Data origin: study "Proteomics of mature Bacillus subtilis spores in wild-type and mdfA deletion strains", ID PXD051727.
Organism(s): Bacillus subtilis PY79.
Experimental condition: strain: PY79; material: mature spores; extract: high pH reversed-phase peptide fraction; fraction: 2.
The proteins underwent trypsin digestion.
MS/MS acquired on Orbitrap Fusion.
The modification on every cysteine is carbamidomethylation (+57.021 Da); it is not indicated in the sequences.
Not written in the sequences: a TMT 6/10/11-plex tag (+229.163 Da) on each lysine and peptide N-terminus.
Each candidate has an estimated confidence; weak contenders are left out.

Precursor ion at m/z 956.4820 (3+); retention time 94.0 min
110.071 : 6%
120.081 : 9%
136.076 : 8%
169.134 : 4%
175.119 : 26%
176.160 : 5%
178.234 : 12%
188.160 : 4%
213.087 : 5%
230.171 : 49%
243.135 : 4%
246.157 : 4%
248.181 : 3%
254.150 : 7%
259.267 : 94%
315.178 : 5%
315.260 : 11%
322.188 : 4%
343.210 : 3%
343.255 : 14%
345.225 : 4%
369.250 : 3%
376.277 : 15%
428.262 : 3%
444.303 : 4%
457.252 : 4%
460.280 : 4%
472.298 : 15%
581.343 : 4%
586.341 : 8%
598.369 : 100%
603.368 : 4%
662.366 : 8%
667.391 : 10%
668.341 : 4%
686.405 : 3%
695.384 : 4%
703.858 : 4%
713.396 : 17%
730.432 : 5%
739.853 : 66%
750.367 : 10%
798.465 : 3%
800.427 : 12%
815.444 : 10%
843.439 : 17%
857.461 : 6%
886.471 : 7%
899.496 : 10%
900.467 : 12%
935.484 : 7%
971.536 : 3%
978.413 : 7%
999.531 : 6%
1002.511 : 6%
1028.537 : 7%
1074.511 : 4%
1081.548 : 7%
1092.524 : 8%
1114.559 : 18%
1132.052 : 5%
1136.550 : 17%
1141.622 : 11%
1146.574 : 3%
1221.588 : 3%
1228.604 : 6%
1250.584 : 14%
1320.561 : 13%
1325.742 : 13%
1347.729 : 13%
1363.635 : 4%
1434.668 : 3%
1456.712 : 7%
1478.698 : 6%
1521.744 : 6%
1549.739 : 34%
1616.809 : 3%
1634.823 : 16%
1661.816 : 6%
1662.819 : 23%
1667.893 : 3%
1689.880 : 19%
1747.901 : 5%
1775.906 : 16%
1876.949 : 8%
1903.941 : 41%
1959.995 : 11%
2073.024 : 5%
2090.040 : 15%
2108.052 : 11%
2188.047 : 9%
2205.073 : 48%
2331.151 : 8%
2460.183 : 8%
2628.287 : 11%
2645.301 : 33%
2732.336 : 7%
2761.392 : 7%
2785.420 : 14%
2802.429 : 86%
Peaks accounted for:
175.119: y1
246.157: y2
345.225: y3
662.366: y6
343.255: b1
472.298: b2
586.341: b3
843.439: b5
900.467: b6
999.531: b7
1136.550: b8
1250.584: b9
1478.698: b11
1549.739: b12
1662.819: b13
1775.906: b14
428.262: y4-CH4SO
598.369: y6-CH4SO
713.396: y7-CH4SO
899.496: y9-CH4SO
1028.537: y10-CH4SO
1141.622: y11-CH4SO
1325.742: y13-CH4SO
800.427: y15-H2O++
1667.893: y16-CH4SO
2090.040: y20-CH4SO
2073.024: b17-H2O
2188.047: b18-H2O
315.260: a1
444.303: a2
815.444: a5
971.536: a7
1521.744: a12
1634.823: a13
1747.901: a14
230.171: tag ion
Best match: IENQEGVDNIDAILEVSDGLM[+15.9949]VAR + a sodium ion in place of a proton (+21.982 Da) (site open) (confidence 90%)
Protein match: Pyruvate kinase (pyk, P80885); Residues: 221-244; Protein's organism: Bacillus subtilis